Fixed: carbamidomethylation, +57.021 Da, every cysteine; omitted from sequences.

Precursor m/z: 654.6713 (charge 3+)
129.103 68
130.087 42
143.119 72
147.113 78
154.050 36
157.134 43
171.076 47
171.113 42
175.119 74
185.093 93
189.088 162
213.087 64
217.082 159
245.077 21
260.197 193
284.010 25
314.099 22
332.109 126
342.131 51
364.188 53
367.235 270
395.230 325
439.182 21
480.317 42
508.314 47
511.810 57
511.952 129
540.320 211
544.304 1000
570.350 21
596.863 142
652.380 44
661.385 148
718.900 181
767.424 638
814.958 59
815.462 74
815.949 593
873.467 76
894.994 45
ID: SEDPPDELGPPLAERALR, 0.99
Formula: C84H136N24O30; Calculated monoisotopic mass: 1960.9854 Da; Error: +3.4 ppm; Matched intensity: 71%; Backbone bonds with an ion: 9 of 17; From protein: GrpE protein homolog 2, mitochondrial (GRPEL2, Q8TAA5); Organism: Homo sapiens; Neutral mass: 1960.992 Da; Order not shown by the fragments: S1-E2, P10-L17
Peak labels:
175.119: y1
511.810: y9^2
540.320: y10^2
596.863: y11^2
661.385: y12^2
718.900: y13^2
767.424: y14^2
815.949: y15^2
544.304: y15^3
873.467: y16^2
217.082: b2
332.109: b3
652.380: y12-H2O^2
314.099: b3-H2O
189.088: a2
143.119: internal LG-CO
171.113: internal LG
185.093: internal DP-CO
213.087: internal DP
245.077: internal ED
342.131: internal EDP
439.182: internal EDPP

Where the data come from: The sample was prepared from Homo sapiens. Digestion: trypsin. The data were collected using HCD fragmentation.